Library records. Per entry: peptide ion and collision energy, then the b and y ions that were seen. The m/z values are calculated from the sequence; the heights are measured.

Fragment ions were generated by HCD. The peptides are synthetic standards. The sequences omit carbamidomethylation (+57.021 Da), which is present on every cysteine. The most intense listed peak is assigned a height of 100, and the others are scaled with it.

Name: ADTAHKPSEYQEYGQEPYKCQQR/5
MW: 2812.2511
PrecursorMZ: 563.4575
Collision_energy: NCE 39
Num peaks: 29
175.119 34 y(1)
187.071 20 b(2)
288.119 17 b(3)
303.178 14 y(2)
327.164 9 y(7)^3
360.185 23 y(5)^2
361.185 6 b(7)^2
431.236 23 y(3)
441.716 23 y(6)^2
469.222 11 b(9)^2
490.243 100 y(7)^2
496.215 23 b(5)
550.754 17 b(10)^2
554.764 9 y(8)^2
591.267 100 y(4)
614.783 11 b(11)^2
624.310 23 b(6)
647.304 37 y(10)^2
679.305 14 b(12)^2
719.362 71 y(5)
721.363 11 b(7)
728.836 14 y(11)^2
789.347 6 b(14)^2
793.357 6 y(12)^2
882.425 46 y(6)
937.437 11 b(9)
979.478 74 y(7)
1100.501 6 b(10)
1108.520 11 y(8)

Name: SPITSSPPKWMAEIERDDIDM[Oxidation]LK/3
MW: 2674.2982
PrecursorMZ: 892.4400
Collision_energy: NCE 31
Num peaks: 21
147.113 27 y(1)
185.092 60 b(2)
260.197 13 y(2)
298.176 36 b(3)
399.224 28 b(4)
407.232 9 y(3)
486.256 11 b(5)
573.288 9 b(6)
635.343 9 y(5)
750.370 8 y(6)
890.916 7 y(14)^2
1003.490 22 y(16)^2
1021.498 8 y(8)
1052.016 100 y(17)^2
1095.532 36 y(18)^2
1135.044 24 b(20)^2
1139.048 27 y(19)^2
1189.572 54 y(20)^2
1208.562 8 b(21)^2
1246.114 15 y(21)^2
1463.705 7 y(12)

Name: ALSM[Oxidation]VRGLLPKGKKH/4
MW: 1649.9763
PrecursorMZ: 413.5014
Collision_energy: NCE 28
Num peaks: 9
156.077 18 y(1)
185.128 6 b(2)
347.722 12 y(6)^2
460.615 2 y(12)^3
469.288 5 y(4)
489.626 100 y(13)^3
527.320 21 y(14)^3
597.383 2 y(5)
694.436 6 y(6)

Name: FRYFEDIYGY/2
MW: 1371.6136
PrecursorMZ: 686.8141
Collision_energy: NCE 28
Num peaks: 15
182.081 55 y(1)
239.103 81 y(2)
304.177 3 b(2)
402.166 31 y(3)
429.693 6 b(6)^2
467.240 1 b(3)
486.235 6 b(7)^2
567.766 2 b(8)^2
596.277 3 b(9)^2
614.309 4 b(4)
743.351 9 b(5)
858.378 78 b(6)
971.462 100 b(7)
1134.526 72 b(8)
1191.547 32 b(9)

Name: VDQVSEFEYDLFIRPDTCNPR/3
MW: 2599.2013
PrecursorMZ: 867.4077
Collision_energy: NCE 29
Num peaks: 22
175.119 2 y(1)
215.103 7 b(2)
272.172 2 y(2)
343.161 36 b(3)
430.190 1 y(7)^2
442.230 6 b(4)
508.241 2 y(8)^2
638.317 3 y(10)^2
647.293 13 y(5)
658.304 1 b(6)
694.859 18 y(11)^2
752.372 5 y(12)^2
833.904 14 y(13)^2
859.373 5 y(7)
898.425 16 y(14)^2
971.959 38 y(15)^2
1027.989 5 b(17)^2
1036.481 23 y(16)^2
1079.997 100 y(17)^2
1129.531 29 y(18)^2
1193.560 3 y(19)^2
1251.074 5 y(20)^2

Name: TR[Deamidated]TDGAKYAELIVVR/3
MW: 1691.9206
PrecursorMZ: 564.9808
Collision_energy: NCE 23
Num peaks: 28
175.119 2 y(1)
243.674 2 y(4)^2
259.140 14 b(2)
274.187 3 y(2)
300.216 3 y(5)^2
360.188 3 b(3)
373.256 14 y(3)
447.719 2 b(8)^2
475.215 2 b(4)
481.787 1 y(8)^2
483.238 3 b(9)^2
486.340 16 y(4)
545.835 2 y(9)^2
547.759 4 b(10)^2
581.353 1 y(10)^2
599.424 10 y(5)
603.273 2 b(6)
604.301 5 b(11)^2
609.864 9 y(11)^2
660.843 1 b(12)^2
667.377 14 y(12)^2
717.901 100 y(13)^2
728.466 7 y(6)
731.368 1 b(7)
796.444 1 y(14)^2
799.504 4 y(7)
962.567 3 y(8)
1094.511 2 b(10)

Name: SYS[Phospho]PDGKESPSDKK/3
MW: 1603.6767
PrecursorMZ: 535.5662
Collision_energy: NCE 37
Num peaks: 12
147.113 67 y(1)
275.208 100 y(2)
287.663 46 y(5)^2
390.235 12 y(3)
477.267 16 y(4)
488.259 26 y(9)^2
545.772 14 y(10)^2
574.320 80 y(5)
594.299 55 y(11)^2
661.352 56 y(6)
790.394 35 y(7)
1090.537 13 y(10)